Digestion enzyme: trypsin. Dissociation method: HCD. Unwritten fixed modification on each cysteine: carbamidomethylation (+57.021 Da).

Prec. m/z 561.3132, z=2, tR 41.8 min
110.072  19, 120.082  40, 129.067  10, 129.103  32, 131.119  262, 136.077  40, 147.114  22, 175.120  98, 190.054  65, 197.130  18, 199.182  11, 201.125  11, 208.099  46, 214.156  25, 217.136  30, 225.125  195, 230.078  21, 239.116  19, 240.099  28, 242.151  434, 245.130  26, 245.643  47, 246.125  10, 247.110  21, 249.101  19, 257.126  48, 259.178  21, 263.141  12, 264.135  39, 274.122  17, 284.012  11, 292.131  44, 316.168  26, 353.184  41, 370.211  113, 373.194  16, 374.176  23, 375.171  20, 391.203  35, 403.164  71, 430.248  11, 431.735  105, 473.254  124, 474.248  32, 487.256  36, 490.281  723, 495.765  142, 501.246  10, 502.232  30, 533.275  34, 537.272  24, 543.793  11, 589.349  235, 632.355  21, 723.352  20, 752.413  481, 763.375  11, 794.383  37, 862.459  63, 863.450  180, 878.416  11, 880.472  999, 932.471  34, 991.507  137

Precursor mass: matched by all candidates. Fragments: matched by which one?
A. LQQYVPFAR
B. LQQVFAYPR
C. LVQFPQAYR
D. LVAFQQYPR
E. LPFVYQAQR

A. Tally of matched b and y ions: 9 for A, 5 for B, 3 for C, 1 for D and 1 for E.

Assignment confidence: 99%
Peak identities:
120.08,imm. F
136.08,imm. Y
175.12,y1
197.13,VP internal
214.16,a2
217.14,PF-28 internal
225.13,b2-17
242.15,b2
245.13,PF internal
245.64,y4^2
257.13,QQ internal
263.14,YV internal
264.14,QY-28 internal
292.13,QY internal
316.17,PFA internal
353.18,b3-17
370.21,b3
391.20,QYV internal
473.25,y4-17
490.28,y4
533.28,b4
589.35,y5
752.41,y6
863.45,y7-17
880.47,y7
991.51,y8-17